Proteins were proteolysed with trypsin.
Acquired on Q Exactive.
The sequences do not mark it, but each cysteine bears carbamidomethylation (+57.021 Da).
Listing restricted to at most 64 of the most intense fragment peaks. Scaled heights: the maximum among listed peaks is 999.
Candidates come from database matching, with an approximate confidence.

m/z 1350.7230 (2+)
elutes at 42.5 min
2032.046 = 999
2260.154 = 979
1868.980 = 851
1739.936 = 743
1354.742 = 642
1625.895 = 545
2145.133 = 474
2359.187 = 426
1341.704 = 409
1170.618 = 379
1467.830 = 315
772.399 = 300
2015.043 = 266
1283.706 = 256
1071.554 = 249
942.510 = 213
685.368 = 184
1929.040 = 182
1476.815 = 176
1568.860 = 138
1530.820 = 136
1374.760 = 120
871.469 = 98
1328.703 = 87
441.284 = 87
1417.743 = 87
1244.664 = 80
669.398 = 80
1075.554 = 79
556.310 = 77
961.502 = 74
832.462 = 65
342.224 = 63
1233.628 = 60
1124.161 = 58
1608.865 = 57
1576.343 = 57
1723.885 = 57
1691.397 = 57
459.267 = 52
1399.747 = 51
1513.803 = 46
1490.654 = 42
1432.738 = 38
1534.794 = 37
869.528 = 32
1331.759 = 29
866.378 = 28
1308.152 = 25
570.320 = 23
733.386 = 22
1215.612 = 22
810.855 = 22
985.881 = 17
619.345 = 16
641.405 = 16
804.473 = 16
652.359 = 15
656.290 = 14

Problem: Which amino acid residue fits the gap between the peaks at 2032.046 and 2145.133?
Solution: Here the gap is 113.087, a match for leucine or isoleucine (L/I) with its residue mass of 113.084.

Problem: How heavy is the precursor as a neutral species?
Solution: Result 2699.431 Da; calc: (m/z − 1.00728) × 2.

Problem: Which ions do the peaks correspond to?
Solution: 459.267: y4+, 685.368: y6+, 772.399: y7+, 871.469: y8+, 942.510: y9+, 1071.554: y10+, 1170.618: y11+, 1283.706: y12+, 1354.742: y13+, 1467.830: y14+, 1568.860: y15+, 1625.895: y16+, 1739.936: y17+, 1868.980: y18+, 2032.046: y19+, 2145.133: y20+, 2260.154: y21+, 441.284: b4+, 556.310: b5+, 669.398: b6+, 832.462: b7+, 961.502: b8+, 1075.554: b9+, 1233.628: b11+, 1417.743: b13+, 1530.820: b14+, 1929.040: b18+, 1608.865: y16-NH3+, 2015.043: y19-NH3+, 1215.612: b11-H2O+, 1328.703: b12-H2O+, 1399.747: b13-H2O+, 1513.803: b14-NH3+, 641.405: a6+, 1341.704: precursor-H2O++

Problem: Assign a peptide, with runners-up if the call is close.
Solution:
1) VNKVDLYENGTIAIVEAVSPELGNR (confidence 0.99)

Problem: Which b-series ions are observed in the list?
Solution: b4, b5, b6, b7, b8, b9, b11, b13, b14 and b18.